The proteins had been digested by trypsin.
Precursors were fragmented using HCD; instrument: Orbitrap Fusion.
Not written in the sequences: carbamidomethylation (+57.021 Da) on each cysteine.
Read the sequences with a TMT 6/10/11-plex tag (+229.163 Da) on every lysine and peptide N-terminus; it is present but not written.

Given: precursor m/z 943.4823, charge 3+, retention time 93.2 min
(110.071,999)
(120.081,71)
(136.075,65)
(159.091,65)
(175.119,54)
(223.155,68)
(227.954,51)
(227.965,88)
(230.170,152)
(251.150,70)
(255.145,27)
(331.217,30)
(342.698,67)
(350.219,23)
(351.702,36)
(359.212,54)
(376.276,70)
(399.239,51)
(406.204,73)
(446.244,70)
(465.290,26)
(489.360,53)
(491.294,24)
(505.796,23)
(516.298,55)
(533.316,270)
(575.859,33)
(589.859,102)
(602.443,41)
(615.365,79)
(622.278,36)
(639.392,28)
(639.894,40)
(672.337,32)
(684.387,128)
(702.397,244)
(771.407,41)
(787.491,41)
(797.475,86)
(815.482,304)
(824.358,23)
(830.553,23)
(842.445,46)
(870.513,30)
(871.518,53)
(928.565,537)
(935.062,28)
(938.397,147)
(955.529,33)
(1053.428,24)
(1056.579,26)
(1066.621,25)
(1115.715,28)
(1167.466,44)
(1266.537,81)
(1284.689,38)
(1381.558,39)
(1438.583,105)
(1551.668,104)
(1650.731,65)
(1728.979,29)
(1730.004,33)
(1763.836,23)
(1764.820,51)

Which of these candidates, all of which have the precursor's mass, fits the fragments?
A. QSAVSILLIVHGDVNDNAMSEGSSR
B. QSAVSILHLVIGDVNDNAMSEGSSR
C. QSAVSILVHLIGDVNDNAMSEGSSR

The answer is QSAVSILHLVIGDVNDNAMSEGSSR, option B. b and y ion matches: 15 for A, 21 for B and 17 for C.

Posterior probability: 0.99
Fragment matches: immonium H at 110.07 | y1 at 175.12 | int LH-CO at 223.16 | intact tag at 230.17 | int LH at 251.15 | int HLV at 350.22 | y4 at 406.20 | b3 at 516.30 | b8++ at 533.32 | b9++ at 589.86 | b4 at 615.37 | y6 at 622.28 | b10++ at 639.39 | b10++ iso1 at 639.89 | b5-H2O at 684.39 | b5 at 702.40 | a6 at 787.49 | b6-H2O at 797.48 | b6 at 815.48 | y8 at 824.36 | b7 at 928.57 | y9 at 938.40 | y10 at 1053.43 | y11 at 1167.47 | y12 at 1266.54 | y13 at 1381.56 | y14 at 1438.58 | y15 at 1551.67 | y16 at 1650.73 | y17 at 1763.84